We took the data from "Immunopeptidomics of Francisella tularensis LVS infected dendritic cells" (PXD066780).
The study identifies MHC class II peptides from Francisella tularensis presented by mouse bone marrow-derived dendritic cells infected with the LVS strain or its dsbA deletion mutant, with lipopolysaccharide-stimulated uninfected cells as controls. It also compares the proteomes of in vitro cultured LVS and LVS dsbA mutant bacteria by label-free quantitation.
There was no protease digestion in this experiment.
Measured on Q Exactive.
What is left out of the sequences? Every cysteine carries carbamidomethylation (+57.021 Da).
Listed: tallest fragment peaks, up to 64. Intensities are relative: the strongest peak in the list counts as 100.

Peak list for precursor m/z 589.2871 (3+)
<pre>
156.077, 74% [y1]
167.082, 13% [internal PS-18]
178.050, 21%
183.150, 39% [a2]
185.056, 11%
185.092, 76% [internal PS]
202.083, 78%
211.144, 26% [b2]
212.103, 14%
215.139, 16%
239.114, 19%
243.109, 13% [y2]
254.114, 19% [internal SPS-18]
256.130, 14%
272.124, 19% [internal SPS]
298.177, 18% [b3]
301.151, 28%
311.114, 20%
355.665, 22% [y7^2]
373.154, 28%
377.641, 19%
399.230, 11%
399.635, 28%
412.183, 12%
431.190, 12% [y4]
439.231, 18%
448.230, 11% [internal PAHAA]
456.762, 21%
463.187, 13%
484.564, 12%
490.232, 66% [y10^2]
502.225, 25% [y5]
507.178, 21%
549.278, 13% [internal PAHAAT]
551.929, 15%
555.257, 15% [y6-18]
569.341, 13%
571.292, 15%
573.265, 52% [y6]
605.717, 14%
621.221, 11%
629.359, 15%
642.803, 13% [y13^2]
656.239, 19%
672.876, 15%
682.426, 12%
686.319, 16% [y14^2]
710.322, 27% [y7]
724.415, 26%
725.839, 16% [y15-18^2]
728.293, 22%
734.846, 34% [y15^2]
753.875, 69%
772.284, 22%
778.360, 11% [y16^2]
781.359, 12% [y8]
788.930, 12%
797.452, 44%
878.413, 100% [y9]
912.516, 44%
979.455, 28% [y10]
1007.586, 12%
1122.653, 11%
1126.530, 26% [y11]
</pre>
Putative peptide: IPSPSSAFTPAHAATSSH (almost certain)
Mods: none
Calculated mass: 1764.8431 Da
Share of listed intensity explained: 50%
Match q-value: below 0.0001
From protein: PDZ and LIM domain protein 5 (Pdlim5, Q8CI51)
Taxon: Mus musculus
Order not fixed by the main ion series: I1-P2, S6-A7, T15-S16